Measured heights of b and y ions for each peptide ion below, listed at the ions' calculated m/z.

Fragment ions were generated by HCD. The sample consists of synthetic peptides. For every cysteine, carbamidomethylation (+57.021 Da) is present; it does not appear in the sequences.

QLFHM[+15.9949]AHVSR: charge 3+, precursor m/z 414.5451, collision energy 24
[175.12, 79] [y1]
[242.15, 108] [b2]
[249.64, 188] [y4++]
[262.15, 196] [y2]
[358.68, 324] [y6++]
[361.22, 536] [y3]
[427.21, 773] [y7++]
[441.21, 29] [b7++]
[498.28, 245] [y4]
[500.74, 1000] [y8++]
[534.26, 18] [b9++]
[557.28, 200] [y9++]
[569.32, 211] [y5]
[716.35, 203] [y6]

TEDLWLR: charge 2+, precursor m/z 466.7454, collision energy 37
[175.12, 651] [y1]
[231.10, 361] [b2]
[288.20, 315] [y2]
[294.19, 8] [y4++]
[346.12, 246] [b3]
[459.21, 4] [b4]
[474.28, 522] [y3]
[587.37, 740] [y4]
[702.39, 1000] [y5]
[831.44, 178] [y6]

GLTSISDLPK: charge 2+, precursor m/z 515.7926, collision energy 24
[147.11, 297] [y1]
[171.11, 774] [b2]
[244.17, 335] [y2]
[272.16, 362] [b3]
[359.19, 63] [b4]
[430.74, 1000] [y8++]
[472.28, 181] [y4]
[559.31, 601] [y5]
[759.42, 531] [y7]
[787.42, 110] [b8]
[860.47, 648] [y8]

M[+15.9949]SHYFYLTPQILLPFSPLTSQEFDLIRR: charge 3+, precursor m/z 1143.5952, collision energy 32
[175.12, 362] [y1]
[235.07, 30] [b2]
[279.20, 184] [y4++]
[331.22, 29] [y2]
[372.13, 614] [b3]
[410.25, 67] [y6++]
[530.23, 30] [b8++]
[535.20, 603] [b4]
[557.39, 554] [y4]
[582.31, 62] [y9++]
[632.84, 39] [y10++]
[642.79, 59] [b10++]
[672.42, 26] [y5]
[682.27, 436] [b5]
[699.33, 80] [b11++]
[737.90, 242] [y12++]
[819.48, 38] [y6]
[845.33, 307] [b6]
[854.95, 32] [y14++]
[903.48, 796] [y15++]
[958.41, 291] [b7]
[960.02, 158] [y16++]
[1016.56, 116] [y17++]
[1059.46, 308] [b8]
[1073.11, 40] [y18++]
[1137.14, 30] [y19++]
[1163.62, 37] [y9]
[1185.66, 1000] [y20++]
[1236.19, 408] [y21++]
[1284.57, 66] [b10]
[1292.73, 344] [y22++]
[1374.26, 349] [y23++]
[1397.66, 48] [b11]
[1447.79, 367] [y24++]
[1474.80, 47] [y12]
[1529.33, 192] [y25++]
[1561.83, 47] [y13]
[1623.82, 31] [b13]

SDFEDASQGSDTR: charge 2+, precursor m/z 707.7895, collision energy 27
[175.12, 40] [y1]
[203.07, 190] [b2]
[276.17, 414] [y2]
[350.13, 390] [b3]
[391.19, 123] [y3]
[478.23, 141] [y4]
[479.18, 182] [b4]
[535.25, 695] [y5]
[594.20, 159] [b5]
[606.76, 278] [y11++]
[663.31, 435] [y6]
[665.24, 216] [b6]
[750.34, 988] [y7]
[752.27, 88] [b7]
[821.37, 607] [y8]
[936.40, 1000] [y9]
[1065.44, 490] [y10]
[1212.51, 93] [y11]

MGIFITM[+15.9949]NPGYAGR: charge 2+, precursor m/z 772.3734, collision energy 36
[175.12, 155] [y1]
[189.07, 493] [b2]
[232.14, 137] [y2]
[302.15, 858] [b3]
[303.18, 151] [y3]
[367.68, 7] [y7++]
[441.20, 33] [y8++]
[449.22, 170] [b4]
[466.24, 74] [y4]
[491.72, 27] [y9++]
[523.26, 113] [y5]
[562.31, 8] [b5]
[620.32, 1000] [y6]
[734.36, 480] [y7]
[881.39, 191] [y8]
[982.44, 559] [y9]
[1095.53, 198] [y10]
[1242.59, 101] [y11]